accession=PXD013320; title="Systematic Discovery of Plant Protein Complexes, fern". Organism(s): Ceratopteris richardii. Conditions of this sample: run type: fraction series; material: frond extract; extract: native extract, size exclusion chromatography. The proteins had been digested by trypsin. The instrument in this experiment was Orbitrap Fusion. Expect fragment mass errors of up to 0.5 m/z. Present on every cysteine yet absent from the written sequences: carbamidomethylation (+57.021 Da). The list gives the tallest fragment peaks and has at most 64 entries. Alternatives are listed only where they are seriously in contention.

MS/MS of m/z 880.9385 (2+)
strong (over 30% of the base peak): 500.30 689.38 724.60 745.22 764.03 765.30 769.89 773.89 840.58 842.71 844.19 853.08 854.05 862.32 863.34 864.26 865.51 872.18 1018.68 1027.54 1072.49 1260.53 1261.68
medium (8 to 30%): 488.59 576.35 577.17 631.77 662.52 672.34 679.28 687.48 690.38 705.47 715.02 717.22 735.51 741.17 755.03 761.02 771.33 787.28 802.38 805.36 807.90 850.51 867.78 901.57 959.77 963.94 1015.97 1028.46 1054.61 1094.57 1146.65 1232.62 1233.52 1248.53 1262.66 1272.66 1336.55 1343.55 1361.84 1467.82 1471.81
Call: LGTEQSEDVLLYHEK 0.98
Modifications: none
Formula: C77H121N19O28
Precursor mass error: -0.2 ppm
Matched intensity: 20%
Bonds covered: 6 of 14
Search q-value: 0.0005
Protein match: Prolyl endopeptidase (KP509_28G031500, A0A8T2RCL4)
Residues: 307-321
Taxon: Ceratopteris richardii
Neutral mass: 1759.862 Da
Order not fixed by the main ion series: L1-Q5, S6-E7, Y12-K15
Fragment ions: 576.35 is y_4+, 689.38 is y_5+, 690.38 is y_5+ isotope, 745.22 is b_7+, 802.38 is y_6+, 872.18 is precursor-H2O++, 901.57 is y_7+, 1054.61 is b_10-H2O+, 1072.49 is b_10+, 1232.62 is y_10+, 1233.52 is y_10+ isotope, 1343.55 is y_11-NH3+, 1467.82 is b_13-H2O+